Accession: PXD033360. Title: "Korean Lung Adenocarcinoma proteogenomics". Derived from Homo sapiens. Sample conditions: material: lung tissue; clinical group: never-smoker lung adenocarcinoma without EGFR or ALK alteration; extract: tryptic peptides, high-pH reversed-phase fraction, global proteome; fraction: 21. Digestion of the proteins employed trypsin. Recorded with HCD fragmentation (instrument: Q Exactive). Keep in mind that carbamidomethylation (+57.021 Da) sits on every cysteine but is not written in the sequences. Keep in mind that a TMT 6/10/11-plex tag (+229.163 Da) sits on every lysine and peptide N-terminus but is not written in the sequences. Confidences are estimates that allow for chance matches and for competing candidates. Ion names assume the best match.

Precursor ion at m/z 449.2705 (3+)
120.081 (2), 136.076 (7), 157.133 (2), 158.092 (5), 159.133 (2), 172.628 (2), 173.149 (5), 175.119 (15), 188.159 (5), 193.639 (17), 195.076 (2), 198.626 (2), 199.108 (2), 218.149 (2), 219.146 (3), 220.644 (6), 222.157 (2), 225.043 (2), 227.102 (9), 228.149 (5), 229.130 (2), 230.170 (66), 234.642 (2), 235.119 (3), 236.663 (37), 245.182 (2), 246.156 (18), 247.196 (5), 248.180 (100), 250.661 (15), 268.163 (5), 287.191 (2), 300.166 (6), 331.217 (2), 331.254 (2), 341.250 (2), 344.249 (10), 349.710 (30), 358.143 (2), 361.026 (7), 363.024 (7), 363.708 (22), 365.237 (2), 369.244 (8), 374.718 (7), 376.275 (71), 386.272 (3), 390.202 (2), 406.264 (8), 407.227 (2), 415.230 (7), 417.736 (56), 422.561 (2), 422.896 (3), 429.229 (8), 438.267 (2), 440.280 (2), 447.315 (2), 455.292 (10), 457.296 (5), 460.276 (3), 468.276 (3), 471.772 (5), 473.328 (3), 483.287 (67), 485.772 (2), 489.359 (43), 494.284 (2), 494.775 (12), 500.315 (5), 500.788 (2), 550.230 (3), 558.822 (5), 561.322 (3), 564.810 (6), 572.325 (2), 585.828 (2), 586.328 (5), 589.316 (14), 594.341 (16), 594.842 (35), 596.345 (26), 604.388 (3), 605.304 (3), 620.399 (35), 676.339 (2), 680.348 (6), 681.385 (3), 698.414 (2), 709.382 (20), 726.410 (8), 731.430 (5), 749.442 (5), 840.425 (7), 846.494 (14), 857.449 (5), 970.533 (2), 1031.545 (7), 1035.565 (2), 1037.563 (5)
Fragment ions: 376.275 -> y1, 489.359 -> y2, 245.182 -> y2 2+, 620.399 -> y3, 749.442 -> y4, 846.494 -> y5, 386.272 -> b1, 193.639 -> b1 2+, 500.315 -> b2, 250.661 -> b2 2+, 726.410 -> b4, 363.708 -> b4 2+, 857.449 -> b5, 429.229 -> b5 2+, 970.533 -> b6, 485.772 -> b6 2+, 731.430 -> y4-H2O, 471.772 -> y6-H2O 2+, 483.287 -> b2-NH3, 709.382 -> b4-NH3, 840.425 -> b5-NH3, 698.414 -> a4, 358.143 -> internal-PEM, 230.170 -> whole tag
Possible identities:
* RNPEMLK (confidence 0.99)
Formula: C53[13C]8H106N14[15N]2O15S
Precursor mass error: -4.2 ppm
Source protein: Peptidyl-tRNA hydrolase 2, mitochondrial (PTRH2, Q9Y3E5)
Residues: 100-106
Organism: Homo sapiens
Precursor neutral mass: 1344.790 Da
Residues whose order the peaks leave open: none